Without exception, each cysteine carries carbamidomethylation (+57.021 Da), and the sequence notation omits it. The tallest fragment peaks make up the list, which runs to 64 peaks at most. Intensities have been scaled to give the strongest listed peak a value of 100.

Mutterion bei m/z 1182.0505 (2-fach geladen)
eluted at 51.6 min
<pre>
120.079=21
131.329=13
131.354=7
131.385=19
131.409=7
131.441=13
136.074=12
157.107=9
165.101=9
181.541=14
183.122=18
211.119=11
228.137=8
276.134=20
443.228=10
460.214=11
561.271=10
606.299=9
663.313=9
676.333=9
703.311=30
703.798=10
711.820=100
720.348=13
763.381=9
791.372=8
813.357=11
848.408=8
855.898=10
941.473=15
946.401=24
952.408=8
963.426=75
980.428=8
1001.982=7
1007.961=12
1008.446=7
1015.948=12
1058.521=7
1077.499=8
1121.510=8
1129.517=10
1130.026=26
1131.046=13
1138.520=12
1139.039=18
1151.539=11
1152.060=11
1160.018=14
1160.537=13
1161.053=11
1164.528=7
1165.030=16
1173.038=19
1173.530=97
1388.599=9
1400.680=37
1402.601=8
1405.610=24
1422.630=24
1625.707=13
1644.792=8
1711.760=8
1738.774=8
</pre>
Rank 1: RATNYNAGDRSTDYGIFQINS (prob. 90%)
Calculated mass: 2362.0938 Da
Explained intensity: 61%
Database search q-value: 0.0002
From protein: Lysozyme C (LYZ, P61626)
Protein positions: 59-79
Measured neutral mass: 2362.086 Da
Stretches of unproven order: R1-Y5, R10-D13, Y14-N20
What each peak is: 120.079 immonium F, 136.074 immonium Y, 211.119 b2-NH3, 276.134 internal FQ, 460.214 internal DRST, 606.299 b5, 703.311 b6-NH3, 711.820 b13^2, 720.348 b6, 763.381 a7, 791.372 b7, 813.357 b15-NH3^2, 848.408 b8, 941.473 y8, 946.401 b9-NH3, 963.426 b9, 1129.517 b20^2, 1130.026 b20^2 13C, 1173.038 precursor-H2O^2, 1173.530 precursor-NH3^2, 1400.680 y12, 1405.610 b13-NH3, 1422.630 b13, 1625.707 b15-NH3, 1738.774 b16-NH3

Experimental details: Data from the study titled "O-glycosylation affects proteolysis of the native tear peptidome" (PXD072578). Sample organism: Homo sapiens. Recorded for this sample: material: tear fluid; extract: endogenous peptides (10 kDa filtrate). Digestion enzyme: none used. Instrument = Orbitrap Eclipse; fragmentation = HCD.